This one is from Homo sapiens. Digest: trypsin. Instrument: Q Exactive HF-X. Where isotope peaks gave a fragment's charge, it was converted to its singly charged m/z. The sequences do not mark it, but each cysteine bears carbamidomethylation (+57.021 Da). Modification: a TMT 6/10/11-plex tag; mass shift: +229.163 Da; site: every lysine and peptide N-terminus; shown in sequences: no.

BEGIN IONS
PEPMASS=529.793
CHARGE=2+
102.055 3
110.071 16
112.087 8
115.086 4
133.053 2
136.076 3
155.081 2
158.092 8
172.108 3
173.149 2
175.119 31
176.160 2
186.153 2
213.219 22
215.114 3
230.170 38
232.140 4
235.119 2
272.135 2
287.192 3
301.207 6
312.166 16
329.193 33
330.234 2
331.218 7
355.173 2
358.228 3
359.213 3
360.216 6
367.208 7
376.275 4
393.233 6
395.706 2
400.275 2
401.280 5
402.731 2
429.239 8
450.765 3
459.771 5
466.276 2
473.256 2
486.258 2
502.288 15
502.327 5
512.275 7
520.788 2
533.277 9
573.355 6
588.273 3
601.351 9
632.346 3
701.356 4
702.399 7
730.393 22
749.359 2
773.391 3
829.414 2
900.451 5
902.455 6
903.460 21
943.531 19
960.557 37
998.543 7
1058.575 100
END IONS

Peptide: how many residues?
Its length is 9 residues.

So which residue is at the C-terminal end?
Arginine [R].

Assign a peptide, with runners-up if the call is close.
{"GASGVEPGR": "99%"}

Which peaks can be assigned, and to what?
102.055 [immonium E], 112.087 [immonium R-NH3], 158.092 [y1-NH3], 175.119 [y1], 215.114 [y2-NH3], 230.170 [tag ion], 232.140 [y2], 287.192 [b1], 312.166 [y3-NH3], 329.193 [y3], 330.234 [a2], 358.228 [b2], 520.788 [precursor-H2O(2+)], 573.355 [a5], 601.351 [b5], 701.356 [y7], 702.399 [a6], 730.393 [b6], 1058.575 [precursor]

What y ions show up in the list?
y1, y2, y3 and y7.

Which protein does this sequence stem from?
Microspherule protein 1 (MCRS1, Q96EZ8), residues 75 to 83.

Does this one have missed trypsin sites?
None.